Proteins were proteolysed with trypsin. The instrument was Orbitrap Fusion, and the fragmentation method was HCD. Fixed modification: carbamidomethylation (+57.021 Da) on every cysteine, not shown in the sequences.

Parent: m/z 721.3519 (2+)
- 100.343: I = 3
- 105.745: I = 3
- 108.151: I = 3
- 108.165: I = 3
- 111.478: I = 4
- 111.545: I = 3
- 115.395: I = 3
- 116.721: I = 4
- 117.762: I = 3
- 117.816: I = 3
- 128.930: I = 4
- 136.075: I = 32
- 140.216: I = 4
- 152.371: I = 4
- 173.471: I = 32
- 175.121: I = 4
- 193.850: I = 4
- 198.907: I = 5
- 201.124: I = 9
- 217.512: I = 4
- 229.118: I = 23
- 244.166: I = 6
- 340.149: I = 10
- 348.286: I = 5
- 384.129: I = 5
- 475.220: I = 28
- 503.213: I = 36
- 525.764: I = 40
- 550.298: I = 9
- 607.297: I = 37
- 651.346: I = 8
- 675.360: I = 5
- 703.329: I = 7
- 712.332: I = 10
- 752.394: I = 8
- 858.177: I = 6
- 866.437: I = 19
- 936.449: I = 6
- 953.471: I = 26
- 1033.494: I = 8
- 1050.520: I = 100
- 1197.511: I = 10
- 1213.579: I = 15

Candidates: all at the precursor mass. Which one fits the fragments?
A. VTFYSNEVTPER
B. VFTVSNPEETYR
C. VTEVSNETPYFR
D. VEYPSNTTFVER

Answer: D

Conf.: 99%
Peak identities: immonium Y at 136.08, y1 at 175.12, a2 at 201.12, b2 at 229.12, y9^2 at 525.76, y4 at 550.30, y10^2 at 607.30, y5 at 651.35, y6 at 752.39, y7 at 866.44, y8-NH3 at 936.45, y8 at 953.47, y9-NH3 at 1033.49, y9 at 1050.52, y10 at 1213.58